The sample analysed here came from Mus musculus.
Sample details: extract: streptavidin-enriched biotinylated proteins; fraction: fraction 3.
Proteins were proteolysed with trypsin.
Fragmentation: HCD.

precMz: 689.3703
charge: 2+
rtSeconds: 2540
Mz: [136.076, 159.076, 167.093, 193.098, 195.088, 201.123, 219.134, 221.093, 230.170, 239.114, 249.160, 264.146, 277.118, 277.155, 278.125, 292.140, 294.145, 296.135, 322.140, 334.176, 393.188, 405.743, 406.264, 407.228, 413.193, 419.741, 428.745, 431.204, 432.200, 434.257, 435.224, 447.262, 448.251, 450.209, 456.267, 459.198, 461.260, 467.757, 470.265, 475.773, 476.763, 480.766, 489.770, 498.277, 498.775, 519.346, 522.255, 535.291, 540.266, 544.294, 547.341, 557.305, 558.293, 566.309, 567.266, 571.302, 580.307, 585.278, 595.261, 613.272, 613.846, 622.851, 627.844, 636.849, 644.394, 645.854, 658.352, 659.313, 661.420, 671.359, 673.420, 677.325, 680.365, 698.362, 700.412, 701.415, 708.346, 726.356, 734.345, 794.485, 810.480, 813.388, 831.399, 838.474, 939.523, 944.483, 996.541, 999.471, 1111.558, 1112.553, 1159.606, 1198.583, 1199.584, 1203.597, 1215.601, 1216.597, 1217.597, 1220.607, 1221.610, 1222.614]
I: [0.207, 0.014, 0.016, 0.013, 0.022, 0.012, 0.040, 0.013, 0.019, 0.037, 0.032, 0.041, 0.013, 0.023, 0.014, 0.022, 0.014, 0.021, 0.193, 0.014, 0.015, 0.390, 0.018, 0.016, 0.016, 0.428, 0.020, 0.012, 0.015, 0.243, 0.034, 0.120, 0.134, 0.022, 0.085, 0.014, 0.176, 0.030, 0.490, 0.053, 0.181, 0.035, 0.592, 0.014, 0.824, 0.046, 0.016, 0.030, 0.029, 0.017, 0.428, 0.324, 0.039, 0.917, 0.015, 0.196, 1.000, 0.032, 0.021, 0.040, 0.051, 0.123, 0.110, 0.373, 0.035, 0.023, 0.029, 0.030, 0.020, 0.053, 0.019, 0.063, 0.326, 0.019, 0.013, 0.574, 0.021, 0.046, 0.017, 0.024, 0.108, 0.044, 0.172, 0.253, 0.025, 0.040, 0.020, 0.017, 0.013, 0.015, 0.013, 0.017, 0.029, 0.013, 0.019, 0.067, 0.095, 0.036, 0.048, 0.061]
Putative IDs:
* [TMTpro]-ELPGHTGYLS	0.99
Molecular formula: C56[13C]7H97N13[15N]2O19; Precursor mass error: -0.0 ppm; Cleavages seen: 9 of 9; Cleavage: one end was not made by the enzyme; Residues the ladder does not order: none
Fragment matches:
  219.134 y2+ +LS
  540.266 y5+ +TGY
  677.325 y6+ +H
  734.345 y7+ +G
  831.399 y8+ +P
  944.483 y9+ +L
  434.257 b1+ +[TMTpro]-E
  547.341 b2+ +L
  644.394 b3+ +P
  701.415 b4+ +G
  838.474 b5+ +H
  419.741 b5++
  939.523 b6+ +T
  470.265 b6++
  996.541 b7+ +G
  498.775 b7++
  1159.606 b8+ +Y
  580.307 b8++
  636.849 b9++ +L
  201.123 y2-H2O+
  522.255 y5-H2O+
  659.313 y6-H2O+
  813.388 y8-H2O+
  461.260 b6-H2O++
  489.770 b7-H2O++
  571.302 b8-H2O++
  627.844 b9-H2O++
  406.264 a1+
  519.346 a2+
  673.420 a4+
  810.480 a5+
  680.365 prec-H2O++
  159.076 int(TG)
  167.093 int(GH-CO)
  193.098 int(GY-CO)
  195.088 int(GH)
  221.093 int(GY)
  239.114 int(HT)
  249.160 int(YL-CO)
  277.155 int(YL)
  278.125 int(GHT-H2O)
  292.140 int(PGH)
  296.135 int(GHT)
  322.140 int(TGY)
  334.176 int(GYL)
  393.188 int(PGHT)
  435.224 int(TGYL)
  450.209 int(PGHTG)
  459.198 int(HTGY)
  613.272 int(PGHTGY)
  136.076 immonium Y